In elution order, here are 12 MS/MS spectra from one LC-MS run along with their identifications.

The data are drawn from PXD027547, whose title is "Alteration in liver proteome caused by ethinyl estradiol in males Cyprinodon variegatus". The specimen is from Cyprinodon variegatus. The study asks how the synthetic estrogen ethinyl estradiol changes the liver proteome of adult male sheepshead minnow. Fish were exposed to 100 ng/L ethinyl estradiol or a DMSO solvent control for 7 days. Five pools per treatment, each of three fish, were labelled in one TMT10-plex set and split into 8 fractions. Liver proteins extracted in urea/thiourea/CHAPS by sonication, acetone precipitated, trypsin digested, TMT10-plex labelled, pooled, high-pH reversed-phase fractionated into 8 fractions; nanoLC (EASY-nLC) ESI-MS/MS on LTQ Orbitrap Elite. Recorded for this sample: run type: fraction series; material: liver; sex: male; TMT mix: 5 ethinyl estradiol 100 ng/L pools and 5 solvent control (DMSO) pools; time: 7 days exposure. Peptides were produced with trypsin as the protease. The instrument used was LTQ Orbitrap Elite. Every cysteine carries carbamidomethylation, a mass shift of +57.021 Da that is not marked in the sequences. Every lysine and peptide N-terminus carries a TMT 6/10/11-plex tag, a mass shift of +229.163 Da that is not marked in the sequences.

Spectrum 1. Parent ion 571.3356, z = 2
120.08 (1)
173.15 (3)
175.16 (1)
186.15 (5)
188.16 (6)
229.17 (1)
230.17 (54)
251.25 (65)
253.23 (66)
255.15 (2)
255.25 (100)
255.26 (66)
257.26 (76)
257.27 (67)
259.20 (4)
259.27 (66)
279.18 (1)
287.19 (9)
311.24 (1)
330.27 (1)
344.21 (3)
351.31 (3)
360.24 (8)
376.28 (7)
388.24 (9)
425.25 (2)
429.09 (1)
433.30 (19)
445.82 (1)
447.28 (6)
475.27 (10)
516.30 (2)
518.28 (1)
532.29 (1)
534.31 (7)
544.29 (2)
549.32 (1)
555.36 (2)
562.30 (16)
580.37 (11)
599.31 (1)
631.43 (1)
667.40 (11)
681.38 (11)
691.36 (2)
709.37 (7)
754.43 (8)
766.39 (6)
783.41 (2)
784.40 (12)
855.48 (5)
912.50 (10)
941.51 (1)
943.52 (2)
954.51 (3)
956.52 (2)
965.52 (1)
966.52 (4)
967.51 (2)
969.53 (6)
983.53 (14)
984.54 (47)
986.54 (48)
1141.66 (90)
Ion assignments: imm(F) (120.08), tag ion (230.17), a1 (259.20), b1 (287.19), a2 (360.24), y1 (376.28), b2 (388.24), y2 (433.30), a3 (447.28), b3 (475.27), a4 (534.31), b4-H2O (544.29), b4 (562.30), y3 (580.37), y4 (667.40), a5 (681.38), b5-H2O (691.36), b5 (709.37), y5 (754.43), b6 (766.39), y6 (855.48), precursor (1141.66)
Leading candidate: GTSSFGK (prob. 90%)

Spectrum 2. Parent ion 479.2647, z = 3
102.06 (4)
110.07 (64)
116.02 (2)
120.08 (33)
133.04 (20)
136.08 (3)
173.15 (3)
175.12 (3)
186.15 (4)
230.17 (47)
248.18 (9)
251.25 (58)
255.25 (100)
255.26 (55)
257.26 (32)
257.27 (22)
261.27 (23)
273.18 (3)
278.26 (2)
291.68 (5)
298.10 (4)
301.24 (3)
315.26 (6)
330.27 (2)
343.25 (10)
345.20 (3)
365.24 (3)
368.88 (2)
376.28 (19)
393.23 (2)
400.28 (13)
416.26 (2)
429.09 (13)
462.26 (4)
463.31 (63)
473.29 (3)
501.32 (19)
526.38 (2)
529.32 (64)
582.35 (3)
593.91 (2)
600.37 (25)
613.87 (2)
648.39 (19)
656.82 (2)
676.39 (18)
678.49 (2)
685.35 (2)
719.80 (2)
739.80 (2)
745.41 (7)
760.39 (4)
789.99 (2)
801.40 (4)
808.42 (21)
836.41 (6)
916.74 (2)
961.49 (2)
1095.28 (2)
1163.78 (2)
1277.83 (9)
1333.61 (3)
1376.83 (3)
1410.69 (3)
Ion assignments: imm(E) (102.06), imm(H) (110.07), imm(F) (120.08), imm(C(cam)) (133.04), tag ion (230.17), y3-H2O++ (291.68), a1 (315.26), b1 (343.25), y1 (376.28), b2 (400.28), y2 (463.31), a3 (501.32), b3 (529.32), y3-H2O (582.35), y3 (600.37), a4 (648.39), b4 (676.39), y4 (760.39), a5 (808.42), b5 (836.41)
Leading candidate: LGEFCHSK (prob. 99%)

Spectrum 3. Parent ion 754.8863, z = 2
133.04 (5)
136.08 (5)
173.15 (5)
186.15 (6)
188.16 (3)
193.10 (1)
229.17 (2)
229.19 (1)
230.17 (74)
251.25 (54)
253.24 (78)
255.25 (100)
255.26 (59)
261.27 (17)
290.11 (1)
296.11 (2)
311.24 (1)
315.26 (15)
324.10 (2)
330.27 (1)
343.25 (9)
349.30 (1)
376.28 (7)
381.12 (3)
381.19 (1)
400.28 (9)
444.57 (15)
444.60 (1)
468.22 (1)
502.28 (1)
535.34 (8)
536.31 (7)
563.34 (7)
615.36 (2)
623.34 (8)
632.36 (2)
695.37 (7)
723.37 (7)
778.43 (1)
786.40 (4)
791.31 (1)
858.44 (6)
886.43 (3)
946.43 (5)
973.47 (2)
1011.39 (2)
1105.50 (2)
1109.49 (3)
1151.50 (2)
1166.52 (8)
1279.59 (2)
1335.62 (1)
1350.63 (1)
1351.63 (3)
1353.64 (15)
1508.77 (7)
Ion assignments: imm(C(cam)) (133.04), imm(Y) (136.08), tag ion (230.17), a1 (315.26), b1 (343.25), y1 (376.28), b2 (400.28), a3 (535.34), y2 (536.31), b3 (563.34), y3 (623.34), a4 (695.37), b4 (723.37), y4 (786.40), a5 (858.44), b5 (886.43), y5 (946.43), b6 (973.47), y6 (1109.49), y7 (1166.52), precursor (1508.77)
Leading candidate: IGYCYSCK (prob. 99%)

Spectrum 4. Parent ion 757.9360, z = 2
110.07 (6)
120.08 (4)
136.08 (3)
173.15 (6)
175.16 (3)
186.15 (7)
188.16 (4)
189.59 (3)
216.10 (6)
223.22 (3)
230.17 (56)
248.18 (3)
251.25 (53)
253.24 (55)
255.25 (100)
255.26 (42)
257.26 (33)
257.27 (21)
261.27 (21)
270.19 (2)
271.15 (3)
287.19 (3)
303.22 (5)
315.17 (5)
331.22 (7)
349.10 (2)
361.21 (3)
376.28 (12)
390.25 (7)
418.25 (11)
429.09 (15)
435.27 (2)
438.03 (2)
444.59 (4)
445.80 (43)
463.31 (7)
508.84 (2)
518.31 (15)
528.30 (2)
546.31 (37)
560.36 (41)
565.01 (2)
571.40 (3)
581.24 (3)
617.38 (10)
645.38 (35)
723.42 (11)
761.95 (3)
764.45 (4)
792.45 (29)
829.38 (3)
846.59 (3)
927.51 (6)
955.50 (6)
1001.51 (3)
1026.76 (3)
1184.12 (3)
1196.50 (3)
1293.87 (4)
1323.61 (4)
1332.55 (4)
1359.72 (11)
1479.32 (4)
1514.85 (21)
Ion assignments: imm(F) (120.08), imm(Y) (136.08), tag ion (230.17), a1 (303.22), int SQV (315.17), b1 (331.22), y1 (376.28), a2 (390.25), b2 (418.25), y2 (463.31), a3 (518.31), b3-H2O (528.30), b3 (546.31), y3 (560.36), a4 (617.38), b4 (645.38), y4 (723.42), a5 (764.45), b5 (792.45), a6 (927.51), b6 (955.50), precursor (1514.85)
Leading candidate: TSQVFYPSK (prob. 99%)

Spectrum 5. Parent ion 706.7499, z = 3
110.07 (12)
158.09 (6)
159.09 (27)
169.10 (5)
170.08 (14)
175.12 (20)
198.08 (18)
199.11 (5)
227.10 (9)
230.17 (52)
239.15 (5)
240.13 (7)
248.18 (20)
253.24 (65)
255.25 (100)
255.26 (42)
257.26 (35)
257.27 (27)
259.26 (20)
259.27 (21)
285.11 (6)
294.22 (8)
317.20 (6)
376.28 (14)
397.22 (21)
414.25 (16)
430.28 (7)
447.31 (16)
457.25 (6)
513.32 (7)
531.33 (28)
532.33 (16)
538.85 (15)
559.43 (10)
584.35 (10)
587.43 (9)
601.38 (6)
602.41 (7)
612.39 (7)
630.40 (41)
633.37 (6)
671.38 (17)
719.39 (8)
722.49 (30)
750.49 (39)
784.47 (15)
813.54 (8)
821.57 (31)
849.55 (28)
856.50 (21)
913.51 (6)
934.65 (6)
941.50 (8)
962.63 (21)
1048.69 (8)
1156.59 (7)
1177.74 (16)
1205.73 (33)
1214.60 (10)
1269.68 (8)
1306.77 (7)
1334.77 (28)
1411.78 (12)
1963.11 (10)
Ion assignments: y1-NH3 (158.09), y1 (175.12), tag ion (230.17), int PAA (240.13), b1++ (294.22), y4-NH3 (397.22), y4 (414.25), y9++ (457.25), b5++ (538.85), a1 (559.43), y6 (584.35), b1 (587.43), y7 (671.38), a2 (722.49), b2 (750.49), y8 (784.47), a3 (821.57), b3 (849.55), y9 (913.51), a4 (934.65), b4 (962.63), y11 (1156.59), a6 (1177.74), b6 (1205.73), y12 (1269.68), a7 (1306.77), b7 (1334.77)
Leading candidate: KYVLNEELSGLPAAR (prob. 99%)

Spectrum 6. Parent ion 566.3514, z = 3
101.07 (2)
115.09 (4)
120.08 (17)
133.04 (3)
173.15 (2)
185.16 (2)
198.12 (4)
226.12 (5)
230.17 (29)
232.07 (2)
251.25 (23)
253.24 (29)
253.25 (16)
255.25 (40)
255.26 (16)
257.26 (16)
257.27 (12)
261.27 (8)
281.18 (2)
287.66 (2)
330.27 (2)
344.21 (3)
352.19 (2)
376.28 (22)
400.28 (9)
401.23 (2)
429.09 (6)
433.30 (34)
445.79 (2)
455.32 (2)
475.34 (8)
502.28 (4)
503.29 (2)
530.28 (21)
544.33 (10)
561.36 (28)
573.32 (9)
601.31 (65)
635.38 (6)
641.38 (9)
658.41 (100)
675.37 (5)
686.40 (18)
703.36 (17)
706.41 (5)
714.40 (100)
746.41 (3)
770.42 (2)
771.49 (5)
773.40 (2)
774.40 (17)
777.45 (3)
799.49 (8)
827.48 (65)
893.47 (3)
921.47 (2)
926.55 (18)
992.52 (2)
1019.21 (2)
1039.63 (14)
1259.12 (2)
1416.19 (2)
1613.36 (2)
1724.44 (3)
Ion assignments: imm(Q) (101.07), int PQ-CO (198.12), int PQ (226.12), tag ion (230.17), y3++ (281.18), b1 (344.21), y1 (376.28), b2 (401.23), y2 (433.30), a3 (502.28), b3 (530.28), y3-NH3 (544.33), y3 (561.36), a4 (573.32), b4 (601.31), y4-NH3 (641.38), y4 (658.41), a5 (686.40), b5 (714.40), y5 (771.49), a6 (799.49), b6 (827.48), b7 (926.55), b8 (1039.63)
Leading candidate: NGEALLVLPQGK (prob. 99%)

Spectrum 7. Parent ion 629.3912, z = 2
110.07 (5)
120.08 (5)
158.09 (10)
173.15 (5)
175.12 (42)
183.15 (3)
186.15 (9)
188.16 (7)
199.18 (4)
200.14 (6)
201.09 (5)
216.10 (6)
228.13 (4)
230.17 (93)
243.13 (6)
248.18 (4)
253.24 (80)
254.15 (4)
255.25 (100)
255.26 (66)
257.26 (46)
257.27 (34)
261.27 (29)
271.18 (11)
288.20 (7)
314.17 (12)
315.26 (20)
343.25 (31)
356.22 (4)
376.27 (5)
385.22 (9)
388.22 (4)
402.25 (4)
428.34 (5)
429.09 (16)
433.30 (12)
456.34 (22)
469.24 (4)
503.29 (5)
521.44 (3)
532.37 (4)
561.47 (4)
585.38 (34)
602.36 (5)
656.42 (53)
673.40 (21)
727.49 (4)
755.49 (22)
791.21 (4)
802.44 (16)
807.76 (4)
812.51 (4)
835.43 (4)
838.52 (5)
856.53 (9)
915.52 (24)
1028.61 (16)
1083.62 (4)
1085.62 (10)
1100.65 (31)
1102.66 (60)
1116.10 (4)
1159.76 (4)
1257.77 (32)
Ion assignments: y1-NH3 (158.09), y1 (175.12), tag ion (230.17), y2-NH3 (271.18), y2 (288.20), int IEA (314.17), a1 (315.26), b1 (343.25), y3-NH3 (385.22), y3 (402.25), a2 (428.34), b2 (456.34), y4 (503.29), b3 (585.38), y5 (602.36), b4 (656.42), y6 (673.40), a5 (727.49), b5 (755.49), y7 (802.44), b6-H2O (838.52), b6 (856.53), y8 (915.52), precursor (1257.77)
Leading candidate: LIEAVTNLR (prob. 99%)

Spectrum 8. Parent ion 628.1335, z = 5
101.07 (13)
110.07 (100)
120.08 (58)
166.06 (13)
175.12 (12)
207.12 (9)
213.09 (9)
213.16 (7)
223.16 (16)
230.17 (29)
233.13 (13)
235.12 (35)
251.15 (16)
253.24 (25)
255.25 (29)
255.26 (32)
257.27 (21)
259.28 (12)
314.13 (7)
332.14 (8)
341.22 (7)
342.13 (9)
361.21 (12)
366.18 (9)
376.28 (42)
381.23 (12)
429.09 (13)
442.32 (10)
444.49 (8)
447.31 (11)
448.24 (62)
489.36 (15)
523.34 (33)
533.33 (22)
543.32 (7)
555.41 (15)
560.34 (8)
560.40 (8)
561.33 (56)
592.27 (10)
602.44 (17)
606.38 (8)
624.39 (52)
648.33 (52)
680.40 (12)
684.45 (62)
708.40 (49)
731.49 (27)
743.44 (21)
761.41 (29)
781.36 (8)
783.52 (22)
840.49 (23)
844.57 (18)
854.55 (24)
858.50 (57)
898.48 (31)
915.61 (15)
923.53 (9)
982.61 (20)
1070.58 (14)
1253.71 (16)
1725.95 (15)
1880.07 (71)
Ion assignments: imm(H) (110.07), imm(F) (120.08), int HP-CO (207.12), int DP (213.09), int HI-CO (223.16), tag ion (230.17), int HP (235.12), int HI (251.15), int DPE (342.13), b1 (361.21), int HID (366.18), y1 (376.28), y4++ (381.23), b2 (448.24), y2 (523.34), a3 (533.33), b3-H2O (543.32), b3 (561.33), y3-H2O (606.38), y3 (624.39), a4 (680.40), b4 (708.40), y4-H2O (743.44), y5-H2O (840.49), y5 (858.50), y7 (1070.58)
Leading candidate: MSIFPYSAVHIDPEIHPDPHTFK (prob. 90%)

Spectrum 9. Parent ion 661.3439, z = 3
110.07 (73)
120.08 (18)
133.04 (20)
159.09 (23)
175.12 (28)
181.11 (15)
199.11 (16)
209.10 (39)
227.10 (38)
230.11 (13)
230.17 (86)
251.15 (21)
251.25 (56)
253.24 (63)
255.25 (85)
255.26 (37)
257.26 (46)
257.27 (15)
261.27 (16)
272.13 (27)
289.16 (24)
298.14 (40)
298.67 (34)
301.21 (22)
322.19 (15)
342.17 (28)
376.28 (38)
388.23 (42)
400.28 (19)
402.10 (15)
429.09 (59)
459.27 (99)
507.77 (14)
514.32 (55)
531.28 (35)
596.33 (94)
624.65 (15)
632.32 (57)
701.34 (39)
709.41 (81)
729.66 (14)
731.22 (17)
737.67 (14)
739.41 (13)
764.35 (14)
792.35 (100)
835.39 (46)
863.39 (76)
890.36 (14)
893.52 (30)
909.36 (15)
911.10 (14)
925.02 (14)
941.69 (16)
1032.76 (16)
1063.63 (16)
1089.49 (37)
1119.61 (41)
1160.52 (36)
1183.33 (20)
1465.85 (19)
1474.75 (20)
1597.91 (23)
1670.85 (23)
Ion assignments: imm(H) (110.07), imm(C(cam)) (133.04), imm(W) (159.09), y1 (175.12), int HA-CO (181.11), int PE-CO (199.11), int HA (209.10), int PE (227.10), tag ion (230.17), int LH (251.15), y3-NH3 (272.13), y3 (289.16), int APE (298.14), y6++ (298.67), int LHA (322.19), y4 (388.23), y5 (459.27), b2 (531.28), y6 (596.33), b3 (632.32), y7 (709.41), a4 (764.35), b4 (792.35), a5 (835.39), b5 (863.39), y9 (893.52), b7 (1089.49), b8 (1160.52)
Leading candidate: WDTCAPEAILHAVGGR (prob. 99%)

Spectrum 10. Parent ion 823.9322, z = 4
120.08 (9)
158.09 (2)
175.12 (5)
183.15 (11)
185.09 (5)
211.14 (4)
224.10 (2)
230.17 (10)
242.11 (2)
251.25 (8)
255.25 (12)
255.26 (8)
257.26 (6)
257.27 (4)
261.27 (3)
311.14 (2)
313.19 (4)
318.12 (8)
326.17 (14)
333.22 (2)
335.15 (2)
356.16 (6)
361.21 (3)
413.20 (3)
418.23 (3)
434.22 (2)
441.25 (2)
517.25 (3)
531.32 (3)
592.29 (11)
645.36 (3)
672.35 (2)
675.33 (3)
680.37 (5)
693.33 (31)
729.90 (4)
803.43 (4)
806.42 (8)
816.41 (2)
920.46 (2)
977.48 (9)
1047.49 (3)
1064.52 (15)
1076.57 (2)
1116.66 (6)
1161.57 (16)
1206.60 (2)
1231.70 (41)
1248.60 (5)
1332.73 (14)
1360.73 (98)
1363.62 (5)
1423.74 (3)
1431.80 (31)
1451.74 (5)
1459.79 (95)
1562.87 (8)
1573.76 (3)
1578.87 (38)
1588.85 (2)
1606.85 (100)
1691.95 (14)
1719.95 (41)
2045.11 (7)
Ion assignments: imm(F) (120.08), y1-NH3 (158.09), y1 (175.12), int LP-CO (183.15), int SP (185.09), int LP (211.14), int PSG-H2O (224.10), tag ion (230.17), int PSG (242.11), y2-NH3 (318.12), int PLD (326.17), a1 (333.22), y2 (335.15), int PSGN (356.16), b1 (361.21), int PLDS (413.20), b2 (418.23), y3 (434.22), y4-H2O (517.25), b3 (531.32), y5 (592.29), b4 (645.36), b8-NH3++ (672.35), y6-H2O (675.33), y6 (693.33), y7 (806.42), y8 (920.46), y9 (977.48), y10-NH3 (1047.49), y10 (1064.52), b6 (1116.66), y11 (1161.57), y12 (1248.60), a8 (1332.73), b8 (1360.73), y13 (1363.62), a9 (1431.80), b9 (1459.79), y15 (1573.76), a10 (1578.87), b10-H2O (1588.85), b10 (1606.85), a11 (1691.95), b11 (1719.95), b14 (2045.11)
Leading candidate: MGLNNKDEVFLPLDSPSGNITGTVCR (prob. 99%)

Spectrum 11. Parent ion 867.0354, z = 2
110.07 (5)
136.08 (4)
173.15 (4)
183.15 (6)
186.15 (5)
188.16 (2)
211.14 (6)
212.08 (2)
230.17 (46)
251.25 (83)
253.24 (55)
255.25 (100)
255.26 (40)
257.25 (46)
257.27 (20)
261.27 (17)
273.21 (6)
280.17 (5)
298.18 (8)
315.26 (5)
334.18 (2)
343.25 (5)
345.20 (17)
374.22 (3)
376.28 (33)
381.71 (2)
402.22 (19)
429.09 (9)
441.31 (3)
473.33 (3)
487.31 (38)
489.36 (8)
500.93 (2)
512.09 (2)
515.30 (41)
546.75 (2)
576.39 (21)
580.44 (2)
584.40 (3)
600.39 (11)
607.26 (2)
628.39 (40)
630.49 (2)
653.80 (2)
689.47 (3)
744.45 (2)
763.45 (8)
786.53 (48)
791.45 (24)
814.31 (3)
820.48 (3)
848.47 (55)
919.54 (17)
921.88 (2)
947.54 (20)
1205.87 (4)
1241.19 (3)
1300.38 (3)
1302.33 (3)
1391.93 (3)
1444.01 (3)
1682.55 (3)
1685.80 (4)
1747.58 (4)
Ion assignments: imm(Y) (136.08), tag ion (230.17), int PIS-H2O (280.17), int PIS (298.18), int LYG (334.18), b1 (345.20), a2 (374.22), y1 (376.28), b2 (402.22), a3 (487.31), y2 (489.36), b3 (515.30), y3 (576.39), a4 (600.39), b4 (628.39), y4 (689.47), a5 (763.45), y5 (786.53), b5 (791.45), a6 (820.48), b6 (848.47), a7 (919.54), b7 (947.54)
Leading candidate: DGLLYGVPISIK (prob. 99%)

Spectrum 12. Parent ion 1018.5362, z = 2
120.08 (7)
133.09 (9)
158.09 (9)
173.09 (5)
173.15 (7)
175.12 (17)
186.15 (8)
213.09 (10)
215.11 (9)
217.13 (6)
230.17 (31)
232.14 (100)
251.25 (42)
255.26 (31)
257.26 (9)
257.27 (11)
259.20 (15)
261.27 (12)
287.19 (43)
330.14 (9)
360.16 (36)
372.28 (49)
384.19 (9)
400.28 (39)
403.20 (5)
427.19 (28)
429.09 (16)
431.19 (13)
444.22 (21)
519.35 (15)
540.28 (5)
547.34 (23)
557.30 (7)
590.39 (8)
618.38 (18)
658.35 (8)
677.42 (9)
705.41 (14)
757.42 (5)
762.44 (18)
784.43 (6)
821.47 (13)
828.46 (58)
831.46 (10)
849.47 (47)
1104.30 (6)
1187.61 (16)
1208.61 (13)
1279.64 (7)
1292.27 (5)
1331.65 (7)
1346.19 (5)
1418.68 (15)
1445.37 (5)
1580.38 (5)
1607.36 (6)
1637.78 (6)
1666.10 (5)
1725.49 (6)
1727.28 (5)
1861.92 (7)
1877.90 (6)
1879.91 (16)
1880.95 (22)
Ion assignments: imm(F) (120.08), y1-NH3 (158.09), y1 (175.12), int PD (213.09), y2-NH3 (215.11), tag ion (230.17), y2 (232.14), a1 (259.20), b1 (287.19), y3-NH3 (330.14), int PFD (360.16), a2 (372.28), b2 (400.28), y4-NH3 (427.19), int PFDA (431.19), y4 (444.22), a3 (519.35), y5-NH3 (540.28), b3 (547.34), y5 (557.30), a4 (590.39), b4 (618.38), y6 (658.35), a5 (677.42), b5 (705.41), y7 (757.42), b6 (762.44), a7 (821.47), y8 (828.46), b7-H2O (831.46), b7 (849.47), y11 (1187.61), b10 (1208.61), b11 (1279.64), y13 (1331.65), y14 (1418.68)
Leading candidate: GIFASGSPFDAVTLPDGR (prob. 99%)